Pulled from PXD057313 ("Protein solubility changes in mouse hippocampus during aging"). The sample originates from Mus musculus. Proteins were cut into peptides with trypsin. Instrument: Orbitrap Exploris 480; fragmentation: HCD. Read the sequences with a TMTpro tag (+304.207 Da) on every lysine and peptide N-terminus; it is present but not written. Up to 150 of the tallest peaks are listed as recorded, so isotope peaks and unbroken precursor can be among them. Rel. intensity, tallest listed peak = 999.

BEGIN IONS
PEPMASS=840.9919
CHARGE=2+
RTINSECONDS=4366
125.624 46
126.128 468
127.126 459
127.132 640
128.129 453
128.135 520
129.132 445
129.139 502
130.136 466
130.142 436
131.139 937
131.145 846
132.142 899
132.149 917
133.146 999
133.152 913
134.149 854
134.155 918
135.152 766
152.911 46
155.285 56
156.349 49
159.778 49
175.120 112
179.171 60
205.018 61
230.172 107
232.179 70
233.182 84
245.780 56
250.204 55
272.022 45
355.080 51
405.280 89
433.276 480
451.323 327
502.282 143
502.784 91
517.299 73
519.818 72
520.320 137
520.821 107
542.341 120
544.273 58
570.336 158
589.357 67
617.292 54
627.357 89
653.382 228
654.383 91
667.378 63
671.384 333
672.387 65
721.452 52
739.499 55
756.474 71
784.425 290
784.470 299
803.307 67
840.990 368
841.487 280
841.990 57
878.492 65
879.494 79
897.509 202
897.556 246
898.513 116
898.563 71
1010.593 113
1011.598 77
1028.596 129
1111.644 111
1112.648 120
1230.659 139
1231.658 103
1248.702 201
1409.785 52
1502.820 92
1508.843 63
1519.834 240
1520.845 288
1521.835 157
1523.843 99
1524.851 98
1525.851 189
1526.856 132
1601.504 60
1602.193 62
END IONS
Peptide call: QHTILMSDK [0.99]
PTMs: only the fixed ones
Molecular formula: C61[13C]14H127N15[15N]4O21S
Matched intensity: 83%
Bond coverage: 7 of 8
Protein's organism: Mus musculus
Ions assigned: 133.146 = reporter, 131.139 = reporter, 134.155 = reporter, 132.149 = reporter, 133.152 = reporter, 132.142 = reporter, 134.149 = reporter, 131.145 = reporter, 135.152 = reporter, 127.132 = reporter, 128.135 = reporter, 129.139 = reporter, 433.276 = b1, 126.128 = reporter, 130.136 = reporter, 127.126 = reporter, 128.129 = reporter, 129.132 = reporter, 130.142 = reporter, 840.990 = parent++, 671.384 = b3, 451.323 = y1, 784.470 = b4, 784.425 = y4, 841.487 = parent++ isotope, 897.556 = b5, 653.382 = y3, 897.509 = y5, 1248.702 = y8, 570.336 = b2, 1230.659 = b8, 1028.596 = b6, 1112.648 = y7 isotope, 542.341 = a2, 898.513 = y5 isotope, 1010.593 = y6, 1111.644 = y7, 1231.658 = b8 isotope, 654.383 = y3 isotope, 405.280 = a1, 879.494 = y5-H2O, 1011.598 = y6 isotope, 898.563 = b5 isotope, 756.474 = a4, 672.387 = b3 isotope, 841.990 = parent++ 2nd isotope